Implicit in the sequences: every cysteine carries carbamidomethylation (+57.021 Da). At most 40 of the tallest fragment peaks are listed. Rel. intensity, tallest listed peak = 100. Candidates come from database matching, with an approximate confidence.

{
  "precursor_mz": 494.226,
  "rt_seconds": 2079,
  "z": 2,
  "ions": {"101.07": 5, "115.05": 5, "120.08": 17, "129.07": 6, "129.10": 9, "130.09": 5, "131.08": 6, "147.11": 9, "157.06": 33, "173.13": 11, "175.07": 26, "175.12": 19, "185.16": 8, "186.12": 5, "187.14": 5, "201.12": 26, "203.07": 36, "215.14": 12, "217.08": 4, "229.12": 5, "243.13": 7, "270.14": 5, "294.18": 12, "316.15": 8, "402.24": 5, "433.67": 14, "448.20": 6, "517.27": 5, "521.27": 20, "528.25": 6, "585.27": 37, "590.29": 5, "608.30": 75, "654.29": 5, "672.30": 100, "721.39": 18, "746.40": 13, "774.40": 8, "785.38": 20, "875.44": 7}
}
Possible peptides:
- SDISGSM(ox)FK, 99%
PTMs: oxidation on M7; Formula: C41H66N10O16S; Bonds covered: 6 of 8; Observed mass: 986.437 Da; Stretches of unproven order: S1-D2, S6-M7
Fragment ions: y1 = 147.11; y2 = 294.18; y4 = 528.25; y5 = 585.27; y6 = 672.30; y7 = 785.38; b2 = 203.07; b3 = 316.15; y1-H2O = 129.10; y1-NH3 = 130.09; y5-CH4SO = 521.27; y6-CH4SO = 608.30; y6-H2O = 654.29; y7-CH4SO = 721.39; a2 = 175.07; int(IS-CO) = 173.13; int(IS) = 201.12; int(DI) = 229.12; imm F = 120.08

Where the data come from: Digest: trypsin. What were the spectra measured on? Q Exactive HF.